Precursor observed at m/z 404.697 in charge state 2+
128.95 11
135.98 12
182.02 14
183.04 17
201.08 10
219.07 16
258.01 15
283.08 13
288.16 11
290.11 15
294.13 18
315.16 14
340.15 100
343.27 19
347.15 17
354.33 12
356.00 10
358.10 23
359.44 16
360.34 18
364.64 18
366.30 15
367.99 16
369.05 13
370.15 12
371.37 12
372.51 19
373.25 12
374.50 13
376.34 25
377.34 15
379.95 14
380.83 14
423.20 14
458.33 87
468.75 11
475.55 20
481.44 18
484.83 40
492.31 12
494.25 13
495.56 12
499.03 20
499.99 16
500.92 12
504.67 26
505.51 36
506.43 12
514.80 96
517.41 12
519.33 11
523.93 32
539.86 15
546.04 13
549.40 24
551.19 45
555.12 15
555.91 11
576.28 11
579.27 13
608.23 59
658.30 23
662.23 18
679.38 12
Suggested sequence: (+42.01)-SAGGAEFK
Probability: 99%
PTMs: acetylation on the N-terminus
Formula: C35H53N9O13
Calculated mass: 807.3763 Da
Cleavages seen: 7 of 7
Precursor neutral mass: 807.379 Da
Order not shown by the fragments: none
Annotation:
128.95 11 n/a
135.98 12 n/a
182.02 14 n/a
183.04 17 b(2)-H2O
201.08 10 b(2)
219.07 16 n/a
258.01 15 b(3)
283.08 13 n/a
288.16 11 n/a
290.11 15 n/a
294.13 18 y(2)
315.16 14 b(4)
340.15 100 y(7) 2+
343.27 19 n/a
347.15 17 n/a
354.33 12 n/a
356.00 10 n/a
358.10 23 n/a
359.44 16 n/a
360.34 18 n/a
364.64 18 n/a
366.30 15 n/a
367.99 16 n/a
369.05 13 n/a
370.15 12 n/a
371.37 12 n/a
372.51 19 n/a
373.25 12 n/a
374.50 13 n/a
376.34 25 n/a
377.34 15 n/a
379.95 14 n/a
380.83 14 n/a
423.20 14 y(3)
458.33 87 n/a
468.75 11 n/a
475.55 20 n/a
481.44 18 n/a
484.83 40 n/a
492.31 12 n/a
494.25 13 y(4)
495.56 12 n/a
499.03 20 n/a
499.99 16 n/a
500.92 12 n/a
504.67 26 n/a
505.51 36 n/a
506.43 12 n/a
514.80 96 n/a
517.41 12 n/a
519.33 11 n/a
523.93 32 n/a
539.86 15 n/a
546.04 13 n/a
549.40 24 n/a
551.19 45 y(5)
555.12 15 n/a
555.91 11 n/a
576.28 11 n/a
579.27 13 n/a
608.23 59 y(6)
658.30 23 n/a
662.23 18 b(7)
679.38 12 y(7)

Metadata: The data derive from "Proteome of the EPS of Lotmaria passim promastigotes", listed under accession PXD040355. The sample: organism: Lotmaria passim; material: extracellular polymeric substances with extracellular vesicles from promastigotes; time: late-log phase; extract: 100,000 x g ultracentrifugation pellet, in-gel trypsin digest. Proteolytic enzyme: trypsin. MS instrument: LTQ Orbitrap Velos | fragmentation: CID. Fragment m/z values are accurate only to about 0.5.